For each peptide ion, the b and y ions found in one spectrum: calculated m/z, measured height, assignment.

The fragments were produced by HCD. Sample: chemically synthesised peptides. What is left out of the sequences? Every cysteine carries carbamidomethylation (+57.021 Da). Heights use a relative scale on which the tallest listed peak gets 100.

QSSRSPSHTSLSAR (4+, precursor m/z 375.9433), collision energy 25
167.098 / 8 (y3++)
175.119 / 17 (y1)
223.640 / 2 (y4++)
246.156 / 28 (y2)
267.156 / 1 (y5++)
317.680 / 2 (y6++)
319.170 / 2 (y9+++)
333.188 / 100 (y3)
386.209 / 11 (y7++)
400.214 / 5 (y11+++)
429.225 / 8 (y12+++)
429.725 / 8 (y8++)
434.207 / 2 (b8++)
446.272 / 37 (y4)
458.236 / 25 (y13+++)
478.251 / 16 (y9++)
521.767 / 9 (y10++)
533.304 / 52 (y5)
634.352 / 39 (y6)
858.443 / 2 (y8)

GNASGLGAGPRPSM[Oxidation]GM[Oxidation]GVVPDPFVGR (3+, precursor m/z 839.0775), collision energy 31
172.072 / 16 (b2)
175.119 / 4 (y1)
232.140 / 2 (y2)
243.109 / 9 (b3)
288.169 / 3 (y5++)
330.141 / 4 (b4)
387.162 / 3 (b5)
394.208 / 5 (y7++)
443.743 / 2 (y8++)
500.246 / 6 (b6)
575.330 / 100 (y5)
628.305 / 3 (b8)
690.357 / 5 (y6)
787.410 / 34 (y7)
815.377 / 2 (b18++)
886.478 / 11 (y8)
915.953 / 5 (y17++)
938.480 / 2 (b11)
979.982 / 4 (y19++)
1008.493 / 11 (y20++)
1042.568 / 4 (y10)
1093.546 / 4 (y22++)

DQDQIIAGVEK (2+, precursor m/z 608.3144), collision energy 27
147.113 / 7 (y1)
244.093 / 73 (b2)
276.155 / 16 (y2)
359.120 / 24 (b3)
375.224 / 4 (y3)
432.245 / 31 (y4)
487.178 / 24 (b4)
503.282 / 60 (y5)
600.262 / 20 (b5)
616.366 / 90 (y6)
713.346 / 2 (b6)
729.451 / 60 (y7)
857.509 / 30 (y8)
972.536 / 100 (y9)

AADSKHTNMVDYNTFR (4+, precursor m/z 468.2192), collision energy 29
143.081 / 34 (b2)
175.119 / 40 (y1)
212.121 / 2 (y3++)
258.108 / 10 (b3)
322.187 / 53 (y2)
350.674 / 2 (y5++)
413.196 / 36 (b8++)
423.235 / 76 (y3)
478.716 / 36 (b9++)
528.251 / 15 (b10++)
537.278 / 43 (y4)
585.764 / 100 (b11++)
600.277 / 9 (y15+++)
667.296 / 7 (b12++)
699.317 / 4 (y11++)
700.341 / 7 (y5)
711.342 / 3 (b7)
815.368 / 10 (y6)
825.385 / 4 (b8)
914.437 / 2 (y7)
956.425 / 6 (b9)
1170.521 / 2 (b11)